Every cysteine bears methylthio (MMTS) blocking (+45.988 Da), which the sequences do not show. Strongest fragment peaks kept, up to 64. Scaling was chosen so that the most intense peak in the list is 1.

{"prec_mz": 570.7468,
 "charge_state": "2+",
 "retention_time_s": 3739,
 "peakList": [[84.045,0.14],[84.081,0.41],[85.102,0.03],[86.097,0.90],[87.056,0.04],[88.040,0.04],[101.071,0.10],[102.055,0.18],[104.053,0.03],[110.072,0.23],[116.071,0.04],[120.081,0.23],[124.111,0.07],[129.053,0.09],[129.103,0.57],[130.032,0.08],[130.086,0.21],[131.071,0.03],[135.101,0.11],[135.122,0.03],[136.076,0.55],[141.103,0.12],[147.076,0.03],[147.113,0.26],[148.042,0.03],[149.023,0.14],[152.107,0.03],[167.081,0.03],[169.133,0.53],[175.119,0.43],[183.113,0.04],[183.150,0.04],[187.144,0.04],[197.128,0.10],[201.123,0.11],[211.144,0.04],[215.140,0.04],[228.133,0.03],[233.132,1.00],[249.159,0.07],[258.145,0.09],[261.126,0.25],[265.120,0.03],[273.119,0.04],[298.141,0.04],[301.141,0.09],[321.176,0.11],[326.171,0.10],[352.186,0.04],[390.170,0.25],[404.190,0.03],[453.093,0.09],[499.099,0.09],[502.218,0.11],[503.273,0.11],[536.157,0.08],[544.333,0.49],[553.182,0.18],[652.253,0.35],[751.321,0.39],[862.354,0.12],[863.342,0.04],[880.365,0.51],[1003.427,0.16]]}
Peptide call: M(ox)IEVVCNDR - 99%
PTMs: oxidation on M1
Formula: C44H77N13O16S3
Precursor error: +1.5 ppm
Matched intensity: 47%
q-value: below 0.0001
Protein's organism: Homo sapiens
Precursor neutral mass: 1139.479 Da
Residues whose order the peaks leave open: M1-I2, N7-D8
Peaks accounted for:
| m/z | ion |
|---|---|
| 84.045 | immonium E-18 |
| 86.097 | immonium L/I |
| 87.056 | immonium N |
| 88.040 | immonium D |
| 102.055 | immonium E |
| 104.053 | immonium M |
| 175.119 | y(1) |
| 197.128 | b(2)-64 |
| 233.132 | a(2) |
| 261.126 | b(2) |
| 273.119 | y(2)-17 |
| 326.171 | b(3)-64 |
| 390.170 | b(3) |
| 404.190 | y(3) |
| 536.157 | y(4)-17 |
| 553.182 | y(4) |
| 652.253 | y(5) |
| 751.321 | y(6) |
| 862.354 | y(7)-18 |
| 863.342 | y(7)-17 |
| 880.365 | y(7) |

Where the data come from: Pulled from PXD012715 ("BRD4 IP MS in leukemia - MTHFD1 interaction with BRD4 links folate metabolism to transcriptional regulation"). The sample under study is from Homo sapiens. Experimental condition: material: nuclear extract of leukemia cells; extract: BRD4 immunopurification, on-bead digest. Protein cleavage by trypsin. The fragmentation method was HCD, and the measurements were made on Q Exactive.